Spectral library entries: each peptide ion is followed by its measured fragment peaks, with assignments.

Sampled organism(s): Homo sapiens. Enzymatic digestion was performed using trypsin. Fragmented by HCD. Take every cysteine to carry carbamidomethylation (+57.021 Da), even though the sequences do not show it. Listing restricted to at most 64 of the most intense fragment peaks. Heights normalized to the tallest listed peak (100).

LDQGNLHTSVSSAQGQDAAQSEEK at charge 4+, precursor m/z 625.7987
101.072=72 = imm Q
110.072=11 = imm H
120.082=9
129.067=19
129.103=19 = y1-H2O
130.087=12 = y1-NH3
136.076=7
141.066=9 = int. SA-H2O
147.114=24 = y1
159.077=16 = int. SA
169.062=18
173.129=8
186.089=37 = int. QG
187.073=10 = int. DA
194.069=13
200.104=22 = int. AQ
201.125=26 = a2
229.120=31 = b2
233.129=8
244.094=13 = int. DQ
251.104=10
258.147=10 = y2-H2O
275.173=10
276.157=18 = y2
284.089=17
297.121=13
301.116=16 = int. DQG
357.178=10 = b3
387.189=9 = y3-H2O
402.198=8
452.230=9
480.225=10
488.237=8
492.233=48 = y4
494.224=14 = y9-H2O^2
519.275=7
533.271=11 = b10^2
543.325=10
553.266=9
567.784=11 = b11-H2O^2
593.287=7
598.309=7
602.293=36
603.256=12
611.299=34 = b12-H2O^2
620.293=39 = y5
620.805=9
637.812=7
646.818=13 = b13-H2O^2
655.822=7 = b13^2
691.330=75 = y6
719.851=9 = b14^2
762.367=57 = y7
778.386=8 = b7
859.383=8 = y8-H2O
877.395=100 = y8
988.422=7 = y9-NH3
1005.457=15 = y9
1045.451=16 = y10-NH3
1047.522=7 = b10-H2O
1062.475=44 = y10
1065.546=13 = b10
1221.590=8 = b12-H2O
1310.634=7 = b13
How sure: almost certain